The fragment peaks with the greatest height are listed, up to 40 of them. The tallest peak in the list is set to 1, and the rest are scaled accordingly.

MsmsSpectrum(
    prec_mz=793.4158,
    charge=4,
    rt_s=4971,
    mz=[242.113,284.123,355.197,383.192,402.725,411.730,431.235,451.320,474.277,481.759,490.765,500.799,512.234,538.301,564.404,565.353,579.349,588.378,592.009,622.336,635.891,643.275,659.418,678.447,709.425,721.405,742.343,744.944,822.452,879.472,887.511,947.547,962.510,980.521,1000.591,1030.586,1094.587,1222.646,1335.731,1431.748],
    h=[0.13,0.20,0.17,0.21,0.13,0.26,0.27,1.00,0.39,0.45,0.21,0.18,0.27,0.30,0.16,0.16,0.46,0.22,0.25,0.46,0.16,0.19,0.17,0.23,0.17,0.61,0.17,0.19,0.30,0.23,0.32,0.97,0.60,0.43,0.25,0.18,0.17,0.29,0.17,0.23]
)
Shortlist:
1. [+304.2071]-TTDVTGTIELPEGVEMVM[+15.9949]PGDNIK[+304.2071]: probable
2. [+304.2071]-TTDVTGTIELPEGVEM[+15.9949]VMPGDNIK[+304.2071]: outside chance
The fragments leave the site open.
Monoisotopic mass: 3169.6384 Da
Intensity explained: 59%
Bonds covered: 12 of 23
Neutral mass: 3169.634 Da
Order not fixed by the main ion series: T1-D3, I8-E9, P11-V17, P19-D21
Ion assignments (best match):
int. PEG 284.123
int. PEGV 383.192
y1 451.320
y6++ 474.277
int. PEGVE 512.234
y2 564.404
b3 622.336
int. PEGVEM 643.275
y3 678.447
b4 721.405
b5 822.452
b6 879.472
y6 947.547
b7-H2O 962.510
b7 980.521
y7-CH4SO 1030.586
y7 1094.587
b9 1222.646
b10 1335.731

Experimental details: Digestion protease: trypsin. The measurements were made on Orbitrap Fusion Lumos.